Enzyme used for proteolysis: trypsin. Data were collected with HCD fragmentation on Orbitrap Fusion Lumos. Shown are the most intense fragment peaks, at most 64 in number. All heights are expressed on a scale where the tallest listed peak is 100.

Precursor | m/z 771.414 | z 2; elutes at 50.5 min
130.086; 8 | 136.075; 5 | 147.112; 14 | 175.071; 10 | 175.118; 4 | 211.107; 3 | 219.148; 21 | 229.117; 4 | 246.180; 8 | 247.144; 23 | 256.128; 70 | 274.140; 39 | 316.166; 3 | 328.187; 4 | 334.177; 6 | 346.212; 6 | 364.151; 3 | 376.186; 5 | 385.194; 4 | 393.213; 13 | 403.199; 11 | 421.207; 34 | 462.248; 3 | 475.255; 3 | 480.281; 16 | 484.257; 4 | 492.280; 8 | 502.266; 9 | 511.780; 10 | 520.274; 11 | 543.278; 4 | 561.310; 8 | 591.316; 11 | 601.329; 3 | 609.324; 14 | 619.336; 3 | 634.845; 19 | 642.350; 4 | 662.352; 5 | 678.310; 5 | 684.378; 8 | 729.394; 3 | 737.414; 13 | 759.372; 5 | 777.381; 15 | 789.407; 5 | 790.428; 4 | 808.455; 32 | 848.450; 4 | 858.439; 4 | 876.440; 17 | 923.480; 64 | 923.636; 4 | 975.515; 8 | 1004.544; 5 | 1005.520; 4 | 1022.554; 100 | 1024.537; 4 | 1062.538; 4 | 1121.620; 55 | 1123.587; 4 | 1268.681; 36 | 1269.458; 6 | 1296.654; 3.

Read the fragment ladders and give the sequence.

Precursor: m/z 771.414; charge: 2+; neutral mass: 1540.813 Da.

y-ion ladder, read starting at the C-terminus, from H2O plus a proton (19.018):
y1 147.112: +128.094 = K
y2 246.180: +99.068 = V
y4 480.281: +234.101 = possibly A + Y, or F + S, or H + P (order not shown)
y5 609.324: +129.043 = E
y6 737.414: +128.090 = K
y7 808.455: +71.041 = A
y8 923.480: +115.025 = D
y9 1022.554: +99.074 = V
y10 1121.620: +99.066 = V
y11 1268.681: +147.061 = F
From the last y ion to the whole peptide (MH+): 273.14 = an unread stretch

b ladder from the N-terminus, baseline proton = 1.007:
b2 175.071: +174.064 = perhaps S + S
b3 274.140: +99.069 = V
b4 421.207: +147.067 = F
b5 520.274: +99.067 = V
b6 619.336: +99.062 = V
b? 1062.538: +443.202 = an unread stretch
b? 1296.654: +234.116 = possibly A + Y, or F + S, or H + P (order not shown)
Spacing between the final b ion and MH+ minus water: 227.16 = possibly A + R, or K + V (order not shown)

These steps get as far as (174.064 Da)VFVVDAKE(234.116 Da)VK, leaving the gaps open.

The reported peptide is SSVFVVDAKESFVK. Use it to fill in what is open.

SS accounts for the 174.064 gap (calc. 174.064).
SF accounts for the 234.116 gap (calc. 234.100).
Peptide mass: 1540.814 Da (calculated).

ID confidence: 99%
Fragment annotation: 130.086 (y(1)-NH3), 147.112 (y(1)), 175.071 (b(2)), 219.148 (int. VF-CO), 246.180 (y(2)), 247.144 (int. VF), 256.128 (b(3)-H2O), 274.140 (b(3)), 316.166 (int. SVF-H2O), 334.177 (int. SVF), 346.212 (int. VFV), 364.151 (int. ESF), 393.213 (a(4)), 403.199 (b(4)-H2O), 421.207 (b(4)), 462.248 (y(8)++), 480.281 (y(4)), 492.280 (a(5)), 502.266 (b(5)-H2O), 511.780 (y(9)++), 520.274 (b(5)), 561.310 (y(10)++), 591.316 (y(5)-H2O), 601.329 (b(6)-H2O), 609.324 (y(5)), 619.336 (b(6)), 634.845 (y(11)++), 684.378 (y(12)++), 737.414 (y(6)), 808.455 (y(7)), 923.480 (y(8)), 1004.544 (y(9)-H2O), 1005.520 (y(9)-NH3), 1022.554 (y(9)), 1062.538 (b(10)), 1121.620 (y(10)), 1268.681 (y(11)), 1296.654 (b(12))